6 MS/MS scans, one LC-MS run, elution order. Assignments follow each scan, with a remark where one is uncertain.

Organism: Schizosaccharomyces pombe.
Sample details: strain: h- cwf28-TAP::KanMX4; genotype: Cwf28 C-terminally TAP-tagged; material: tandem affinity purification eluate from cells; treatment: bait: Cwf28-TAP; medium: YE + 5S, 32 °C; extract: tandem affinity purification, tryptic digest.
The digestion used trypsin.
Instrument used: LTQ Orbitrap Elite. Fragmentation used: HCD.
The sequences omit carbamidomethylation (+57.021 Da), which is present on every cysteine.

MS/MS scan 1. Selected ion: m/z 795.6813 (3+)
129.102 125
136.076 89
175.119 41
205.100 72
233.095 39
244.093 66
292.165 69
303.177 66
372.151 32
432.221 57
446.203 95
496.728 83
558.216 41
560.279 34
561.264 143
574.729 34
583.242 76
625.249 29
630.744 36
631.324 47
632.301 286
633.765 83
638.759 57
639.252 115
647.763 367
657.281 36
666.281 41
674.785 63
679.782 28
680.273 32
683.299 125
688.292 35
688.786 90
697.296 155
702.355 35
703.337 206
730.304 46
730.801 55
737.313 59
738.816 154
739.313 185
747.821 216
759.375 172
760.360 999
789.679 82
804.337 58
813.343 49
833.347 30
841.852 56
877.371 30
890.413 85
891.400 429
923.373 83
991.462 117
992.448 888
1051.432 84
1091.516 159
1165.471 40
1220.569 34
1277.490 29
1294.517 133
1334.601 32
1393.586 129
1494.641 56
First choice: unknown
Some peaks fit a peptide that may have been co-isolated: YKDSNEGEQNEVTMGAAEQQR/3 at m/z 795.35, with 175.119 -> y1; 292.165 -> b2; 303.177 -> y2; 560.279 -> y4; 702.355 -> y6; 737.313 -> b6; 759.375 -> y7; 890.413 -> y8; 923.373 -> b8; 991.462 -> y9; 1051.432 -> b9; 1165.471 -> b10; 1294.517 -> b11; 1393.586 -> b12; 1494.641 -> b13

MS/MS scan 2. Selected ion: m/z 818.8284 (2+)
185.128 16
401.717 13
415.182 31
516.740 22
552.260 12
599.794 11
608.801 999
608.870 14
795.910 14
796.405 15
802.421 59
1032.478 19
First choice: unidentified

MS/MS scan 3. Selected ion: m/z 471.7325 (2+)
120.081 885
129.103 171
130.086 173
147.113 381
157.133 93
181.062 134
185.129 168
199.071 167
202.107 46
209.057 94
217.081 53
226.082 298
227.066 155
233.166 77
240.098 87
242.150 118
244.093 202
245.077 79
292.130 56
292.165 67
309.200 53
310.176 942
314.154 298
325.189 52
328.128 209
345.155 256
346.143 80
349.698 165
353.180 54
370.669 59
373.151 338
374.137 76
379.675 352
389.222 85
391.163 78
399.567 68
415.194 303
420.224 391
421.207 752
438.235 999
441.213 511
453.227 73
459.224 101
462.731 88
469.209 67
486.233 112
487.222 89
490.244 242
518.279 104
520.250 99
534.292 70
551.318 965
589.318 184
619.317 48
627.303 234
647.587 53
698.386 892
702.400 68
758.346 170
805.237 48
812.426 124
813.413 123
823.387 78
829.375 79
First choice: AIGDFEYK
Confidence: 40%
Also possible: anything else [60%]
Explained peaks: 310.176 -> y2; 120.081 -> imm F; 421.207 -> y3-H2O; 147.113 -> y1; 379.675 -> y6^2; 130.086 -> y1-NH3; 129.103 -> y1-H2O; 758.346 -> y6; 185.129 -> b2; 242.150 -> b3; 486.233 -> b5-H2O; 157.133 -> a2; 462.731 -> prec-H2O^2; 292.165 -> y2-H2O; 370.669 -> y6-H2O^2

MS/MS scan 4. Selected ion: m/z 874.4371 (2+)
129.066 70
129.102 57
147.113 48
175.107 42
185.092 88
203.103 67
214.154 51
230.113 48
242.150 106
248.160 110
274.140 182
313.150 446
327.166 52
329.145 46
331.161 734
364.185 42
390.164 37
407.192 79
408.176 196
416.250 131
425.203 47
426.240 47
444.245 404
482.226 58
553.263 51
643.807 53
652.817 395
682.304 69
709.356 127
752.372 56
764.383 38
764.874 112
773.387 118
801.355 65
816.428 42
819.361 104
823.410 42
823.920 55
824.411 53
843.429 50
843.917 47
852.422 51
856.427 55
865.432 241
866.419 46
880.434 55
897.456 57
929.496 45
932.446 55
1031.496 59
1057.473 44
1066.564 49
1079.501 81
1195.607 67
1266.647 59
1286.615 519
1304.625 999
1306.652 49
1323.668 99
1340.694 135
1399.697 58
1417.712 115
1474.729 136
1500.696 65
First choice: unidentified

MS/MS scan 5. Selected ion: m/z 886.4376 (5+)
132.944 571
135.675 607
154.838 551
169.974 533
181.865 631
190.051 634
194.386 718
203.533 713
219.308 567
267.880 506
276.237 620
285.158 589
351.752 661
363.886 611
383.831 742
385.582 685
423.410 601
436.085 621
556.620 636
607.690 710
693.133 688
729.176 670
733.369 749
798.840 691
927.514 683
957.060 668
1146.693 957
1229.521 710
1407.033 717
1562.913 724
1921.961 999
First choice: unknown

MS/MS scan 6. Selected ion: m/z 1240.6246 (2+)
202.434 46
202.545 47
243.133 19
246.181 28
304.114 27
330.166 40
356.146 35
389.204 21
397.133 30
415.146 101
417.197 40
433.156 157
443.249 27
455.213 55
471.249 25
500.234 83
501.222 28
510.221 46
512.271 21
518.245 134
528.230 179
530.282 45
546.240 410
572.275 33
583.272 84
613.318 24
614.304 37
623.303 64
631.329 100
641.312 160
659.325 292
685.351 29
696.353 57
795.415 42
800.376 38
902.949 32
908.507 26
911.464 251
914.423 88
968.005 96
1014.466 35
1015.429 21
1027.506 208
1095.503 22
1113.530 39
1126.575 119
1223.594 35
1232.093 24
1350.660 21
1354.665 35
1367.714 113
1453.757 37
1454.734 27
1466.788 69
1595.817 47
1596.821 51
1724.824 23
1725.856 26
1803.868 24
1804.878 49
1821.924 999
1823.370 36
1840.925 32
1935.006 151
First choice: unknown